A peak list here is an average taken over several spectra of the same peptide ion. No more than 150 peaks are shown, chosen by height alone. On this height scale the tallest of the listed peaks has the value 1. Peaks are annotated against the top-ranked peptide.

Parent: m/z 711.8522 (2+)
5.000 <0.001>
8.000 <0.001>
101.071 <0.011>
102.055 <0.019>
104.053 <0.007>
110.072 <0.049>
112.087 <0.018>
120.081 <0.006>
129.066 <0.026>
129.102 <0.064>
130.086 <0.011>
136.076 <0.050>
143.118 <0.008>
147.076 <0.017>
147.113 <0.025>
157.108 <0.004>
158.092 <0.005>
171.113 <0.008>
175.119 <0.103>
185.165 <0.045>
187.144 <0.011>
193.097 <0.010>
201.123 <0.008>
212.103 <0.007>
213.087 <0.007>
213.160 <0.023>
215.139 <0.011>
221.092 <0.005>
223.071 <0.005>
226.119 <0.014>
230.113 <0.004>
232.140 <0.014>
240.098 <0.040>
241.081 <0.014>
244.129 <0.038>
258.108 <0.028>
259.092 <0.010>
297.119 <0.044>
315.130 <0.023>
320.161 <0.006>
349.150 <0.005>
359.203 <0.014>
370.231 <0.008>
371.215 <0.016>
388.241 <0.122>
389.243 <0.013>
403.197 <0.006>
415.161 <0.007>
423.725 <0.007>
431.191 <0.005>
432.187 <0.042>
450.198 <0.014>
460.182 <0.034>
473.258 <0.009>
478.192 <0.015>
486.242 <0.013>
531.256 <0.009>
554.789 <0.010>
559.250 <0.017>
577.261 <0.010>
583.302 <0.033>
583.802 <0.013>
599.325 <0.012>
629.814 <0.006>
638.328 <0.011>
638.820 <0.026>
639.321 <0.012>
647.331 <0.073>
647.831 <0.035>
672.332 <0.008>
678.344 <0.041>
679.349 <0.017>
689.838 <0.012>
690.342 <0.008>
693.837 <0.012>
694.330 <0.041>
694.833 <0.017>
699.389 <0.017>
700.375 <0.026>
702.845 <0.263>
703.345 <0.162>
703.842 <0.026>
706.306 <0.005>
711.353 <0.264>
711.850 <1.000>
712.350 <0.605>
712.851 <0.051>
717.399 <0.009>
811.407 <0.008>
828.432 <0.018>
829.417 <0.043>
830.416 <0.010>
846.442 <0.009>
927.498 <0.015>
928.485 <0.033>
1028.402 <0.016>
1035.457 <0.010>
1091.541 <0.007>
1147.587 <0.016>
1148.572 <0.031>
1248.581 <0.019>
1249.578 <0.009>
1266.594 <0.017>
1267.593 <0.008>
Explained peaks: 101.071: Q immonium | 102.055: a1 | 112.087: R-NH3 immonium | 136.076: Y immonium | 157.108: y1-H2O | 158.092: y1-NH3 | 175.119: y1 | 187.144: TL-CO internal | 193.097: GY-CO internal | 215.139: TL internal | 221.092: GY internal | 230.113: a2 | 240.098: b2-H2O | 241.081: b2-NH3 | 258.108: b2 | 297.119: b3-H2O | 315.130: b3 | 320.161: GYV internal | 349.150: QGY internal | 359.203: y6 2+ | 370.231: y3-H2O | 371.215: y3-NH3 | 388.241: y3 | 389.243: y3 isotope | 423.725: y7 2+ | 450.198: a4 | 460.182: b4-H2O | 473.258: y8 2+ | 478.192: b4 | 486.242: y4-NH3 | 554.789: y9 2+ | 559.250: b5-H2O | 577.261: b5 | 583.302: y10 2+ | 583.802: y10 2+ isotope | 599.325: y5-NH3 | 638.328: y11-H2O 2+ | 638.820: y11-NH3 2+ | 639.321: y11-NH3 2+ isotope | 647.331: y11 2+ | 647.831: y11 2+ isotope | 699.389: y6-H2O | 700.375: y6-NH3 | 702.845: precursor-H2O 2+ | 703.345: precursor-H2O 2+ isotope | 703.842: precursor-H2O 2+ 2nd isotope | 706.306: b6 | 711.850: precursor 2+ | 712.350: precursor 2+ isotope | 712.851: precursor 2+ 2nd isotope | 717.399: y6 | 828.432: y7-H2O | 829.417: y7-NH3 | 830.416: y7-NH3 isotope | 846.442: y7 | 927.498: y8-H2O | 928.485: y8-NH3 | 1035.457: b9 | 1091.541: y9-NH3 | 1147.587: y10-H2O | 1148.572: y10-NH3 | 1248.581: b11 | 1249.578: b11 isotope
Interpretation: EQGYVETLDGRR (confident)
Elemental formula: C59H95N19O22
Calculated mass: 1421.6899 Da
Source protein: DNA polymerase I (polA, P00582)
Location: 811-822
Order not fixed by the main ion series: T7-D9, G10-R11

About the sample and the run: Source organism: Escherichia coli. Fragmentation | HCD.